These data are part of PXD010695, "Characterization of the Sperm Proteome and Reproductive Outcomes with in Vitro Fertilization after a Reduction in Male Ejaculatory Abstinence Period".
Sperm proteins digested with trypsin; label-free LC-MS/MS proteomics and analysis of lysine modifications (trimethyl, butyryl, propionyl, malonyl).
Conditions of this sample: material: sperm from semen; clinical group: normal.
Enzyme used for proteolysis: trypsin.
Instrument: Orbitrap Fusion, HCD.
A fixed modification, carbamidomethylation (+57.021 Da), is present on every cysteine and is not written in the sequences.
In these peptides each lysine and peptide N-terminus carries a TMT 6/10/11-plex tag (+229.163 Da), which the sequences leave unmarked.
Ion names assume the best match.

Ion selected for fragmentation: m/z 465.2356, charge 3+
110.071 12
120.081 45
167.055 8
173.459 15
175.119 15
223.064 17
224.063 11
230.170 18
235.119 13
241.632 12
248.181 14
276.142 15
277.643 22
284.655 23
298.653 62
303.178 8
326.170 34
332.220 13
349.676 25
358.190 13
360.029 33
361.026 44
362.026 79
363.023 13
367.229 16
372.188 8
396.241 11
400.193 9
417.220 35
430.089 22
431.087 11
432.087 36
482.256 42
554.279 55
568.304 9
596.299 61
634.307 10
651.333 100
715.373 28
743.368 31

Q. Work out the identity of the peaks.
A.
175.119 y1
303.178 y2
417.220 y3
554.279 y4
277.643 y4^2
651.333 y5
326.170 y5^2
367.229 b1
482.256 b2
241.632 b2^2
596.299 b3
298.653 b3^2
743.368 b4
372.188 b4^2
400.193 y3-17
634.307 y5-17
568.304 a3
715.373 a4
235.119 internal-PH
110.071 imm. H
120.081 imm. F
230.170 tag ion

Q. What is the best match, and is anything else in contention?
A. HDNFPHNQR (confidence 99%)